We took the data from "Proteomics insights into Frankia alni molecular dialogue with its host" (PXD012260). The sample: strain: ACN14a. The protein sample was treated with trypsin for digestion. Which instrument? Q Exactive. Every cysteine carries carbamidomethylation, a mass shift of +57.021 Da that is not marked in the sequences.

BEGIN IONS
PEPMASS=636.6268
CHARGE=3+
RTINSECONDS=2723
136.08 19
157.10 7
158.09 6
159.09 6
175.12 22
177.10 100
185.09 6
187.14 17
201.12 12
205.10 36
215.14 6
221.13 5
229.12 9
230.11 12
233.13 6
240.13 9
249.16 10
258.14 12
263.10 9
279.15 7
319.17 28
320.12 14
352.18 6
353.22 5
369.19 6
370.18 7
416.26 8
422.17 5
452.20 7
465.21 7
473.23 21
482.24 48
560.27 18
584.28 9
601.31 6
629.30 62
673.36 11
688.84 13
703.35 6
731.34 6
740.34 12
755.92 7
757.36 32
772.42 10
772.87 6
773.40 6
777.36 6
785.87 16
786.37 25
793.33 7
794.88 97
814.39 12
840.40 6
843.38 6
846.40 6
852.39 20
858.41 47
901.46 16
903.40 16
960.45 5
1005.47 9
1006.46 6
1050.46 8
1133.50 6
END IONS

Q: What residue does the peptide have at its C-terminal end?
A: Arginine [R].

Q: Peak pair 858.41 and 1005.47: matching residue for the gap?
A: The peaks are 147.06 apart, matching phenylalanine (F) with residue mass 147.07.

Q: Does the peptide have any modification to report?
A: Nope.

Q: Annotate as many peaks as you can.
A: y1 175.12 | y3 319.17 | y4 482.24 | y5 629.30 | y6 757.36 | y7 858.41 | y8 1005.47 | y11²⁺ 688.84 | y13²⁺ 794.88 | y14²⁺ 852.39 | b2 205.10 | b3 320.12 | b8 903.40 | b8²⁺ 452.20 | b9 1050.46 | y1-NH3 158.09 | y4-NH3 465.21 | y6-NH3 740.34 | y6-H2O²⁺ 370.18 | y7-H2O 840.40 | y13-H2O²⁺ 785.87 | y13-NH3²⁺ 786.37 | y14-H2O²⁺ 843.38 | b10-H2O 1133.50 | a2 177.10 | internal TQ 230.11 | internal FD 263.10 | internal PDR 369.19 | internal PDRNT 584.28 | internal PDRNTF 731.34 | immonium Y 136.08

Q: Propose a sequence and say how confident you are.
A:
  GFDPDRNTFTQFYGSR [0.99]

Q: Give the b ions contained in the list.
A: b2, b3, b8 and b9.